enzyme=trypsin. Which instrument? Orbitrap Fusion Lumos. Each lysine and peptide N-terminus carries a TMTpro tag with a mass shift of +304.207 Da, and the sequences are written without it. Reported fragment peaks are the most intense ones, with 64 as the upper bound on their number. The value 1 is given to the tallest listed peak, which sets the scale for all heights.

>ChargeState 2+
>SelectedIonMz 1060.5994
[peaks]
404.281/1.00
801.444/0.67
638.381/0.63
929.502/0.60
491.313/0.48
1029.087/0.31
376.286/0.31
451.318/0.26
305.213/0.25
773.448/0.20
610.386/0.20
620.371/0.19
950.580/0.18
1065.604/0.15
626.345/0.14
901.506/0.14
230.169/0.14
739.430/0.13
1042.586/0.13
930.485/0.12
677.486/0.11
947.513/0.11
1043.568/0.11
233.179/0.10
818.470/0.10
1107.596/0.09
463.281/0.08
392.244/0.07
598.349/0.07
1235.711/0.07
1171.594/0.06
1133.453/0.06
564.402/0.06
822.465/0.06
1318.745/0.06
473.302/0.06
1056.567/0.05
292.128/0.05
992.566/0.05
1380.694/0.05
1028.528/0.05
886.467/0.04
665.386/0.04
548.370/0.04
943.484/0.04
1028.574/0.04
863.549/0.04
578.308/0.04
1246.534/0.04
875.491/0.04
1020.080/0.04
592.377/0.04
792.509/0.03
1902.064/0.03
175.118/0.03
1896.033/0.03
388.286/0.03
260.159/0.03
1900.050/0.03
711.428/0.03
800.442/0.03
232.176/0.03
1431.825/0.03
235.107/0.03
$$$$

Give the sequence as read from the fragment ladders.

The precursor's neutral mass is 2119.184 Da, given m/z 1060.5994 and charge 2+.

y ions in order from the C-terminus, measured from water plus a proton (19.018):
y1 451.318: +432.300 = K(+304.21)
y2 564.402: +113.084 = L/I
y3 677.486: +113.084 = L/I
y4 792.509: +115.023 = D
y5 863.549: +71.040 = A
y6 950.580: +87.031 = S
From the final y ion to the full peptide (MH+): 1169.61 = residues left unassigned

b ladder, starting at 1.007 for a proton, read from the N-terminus:
b1 392.244: +391.237 = S with the terminal +304.21
b2 463.281: +71.037 = A
b3 626.345: +163.064 = Y
b4 739.430: +113.085 = L/I
b5 886.467: +147.037 = M(+15.99)
b6 943.484: +57.017 = G
b7 1056.567: +113.083 = L/I

Joining the ladders at b 1056.567 and y 950.580: 114.05 = N

Match: SAYLM[Oxidation]GLNSADLLK, calculated mass 2119.184 Da. The steps do not tell L from I, so the letters chosen there are not shown by the ladders.

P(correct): 99%
Ion assignments:
- intact tag, 305.213
- b1, 392.244
- y1, 451.318
- b2, 463.281
- y2, 564.402
- a3, 598.349
- b3, 626.345
- y3, 677.486
- a4, 711.428
- b4, 739.430
- y4, 792.509
- b5-64, 822.465
- y5, 863.549
- b5, 886.467
- b6, 943.484
- y6, 950.580
- b7-64, 992.566
- a7, 1028.574
- b7, 1056.567